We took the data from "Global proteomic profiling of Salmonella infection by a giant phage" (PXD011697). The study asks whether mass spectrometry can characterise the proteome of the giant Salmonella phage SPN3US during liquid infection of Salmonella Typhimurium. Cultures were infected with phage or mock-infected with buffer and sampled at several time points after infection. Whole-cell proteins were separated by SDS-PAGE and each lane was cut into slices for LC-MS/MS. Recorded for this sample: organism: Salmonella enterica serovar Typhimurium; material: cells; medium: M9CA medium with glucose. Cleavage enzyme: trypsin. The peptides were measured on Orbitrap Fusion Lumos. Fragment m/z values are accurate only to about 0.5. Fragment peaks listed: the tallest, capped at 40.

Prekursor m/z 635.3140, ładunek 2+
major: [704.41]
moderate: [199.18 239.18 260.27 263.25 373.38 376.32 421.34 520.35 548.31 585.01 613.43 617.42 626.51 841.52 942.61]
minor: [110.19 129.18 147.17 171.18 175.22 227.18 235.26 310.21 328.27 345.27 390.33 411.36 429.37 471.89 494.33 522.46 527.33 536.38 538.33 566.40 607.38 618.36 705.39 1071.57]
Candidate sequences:
1. TPETHPLTW(diox)R (prob. 90%)
Modified residues: dioxidation on W9
Calculated monoisotopic mass: 1268.6149 Da
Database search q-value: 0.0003
Identified fragments:
ion	m/z
y1 +R	175.22
y3 +TW(diox)	494.33
y4 +L	607.38
y5 +P	704.41
y6 +H	841.52
y6++	421.34
y7 +T	942.61
y7++	471.89
y8 +E	1071.57
y8++	536.38
y9++ +P	585.01
b2 +TP	199.18
b3 +E	328.27
b4 +T	429.37
b5 +H	566.40
y2-NH3	376.32
y8-H2O++	527.33
b3-H2O	310.21
b4-H2O	411.36
b5-H2O	548.31
a2	171.18
a5	538.33
p-H2O++	626.51
imm(H)	110.19
y5 isotope	705.39